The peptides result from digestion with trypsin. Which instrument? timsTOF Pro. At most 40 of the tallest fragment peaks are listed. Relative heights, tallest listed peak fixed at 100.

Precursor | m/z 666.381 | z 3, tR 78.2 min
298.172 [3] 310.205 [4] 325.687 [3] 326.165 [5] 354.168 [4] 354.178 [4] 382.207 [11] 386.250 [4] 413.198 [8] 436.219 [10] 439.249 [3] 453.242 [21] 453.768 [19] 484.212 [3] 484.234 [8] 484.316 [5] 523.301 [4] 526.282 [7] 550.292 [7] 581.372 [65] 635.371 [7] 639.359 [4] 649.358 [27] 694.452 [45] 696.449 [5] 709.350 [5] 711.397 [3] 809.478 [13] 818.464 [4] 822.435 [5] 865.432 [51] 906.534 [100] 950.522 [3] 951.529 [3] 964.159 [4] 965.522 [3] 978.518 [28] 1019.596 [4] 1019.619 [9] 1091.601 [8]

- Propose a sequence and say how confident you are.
  1. VGPQAPVTDLLPDLPVIPR, probability 99%

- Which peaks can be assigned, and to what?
  298.172 = int. PVT | 326.165 = int. LPD | 382.207 = b4 | 413.198 = int. PVTD | 436.219 = b5-NH3 | 439.249 = int. DLLP | 453.242 = b5 | 453.768 = y8++ | 484.316 = y4 | 526.282 = int. PVTDL | 550.292 = b6 | 581.372 = y5 | 635.371 = int. PDLPVI | 649.358 = b7 | 694.452 = y6 | 809.478 = y7 | 865.432 = b9 | 906.534 = y8 | 950.522 = a10 | 951.529 = a10 isotope | 978.518 = b10 | 1019.619 = y9 | 1091.601 = b11

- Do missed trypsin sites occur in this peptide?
  Zero missed sites.

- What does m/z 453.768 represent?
  m/z 453.768: y8++, the last 8 residues (PDLPVIPR), charge 2+.

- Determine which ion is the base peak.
  m/z 906.534 is due to y8, that is, the last 8 residues (PDLPVIPR), charge 1+.

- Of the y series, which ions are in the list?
  y4, y5, y6, y7, y8 and y9.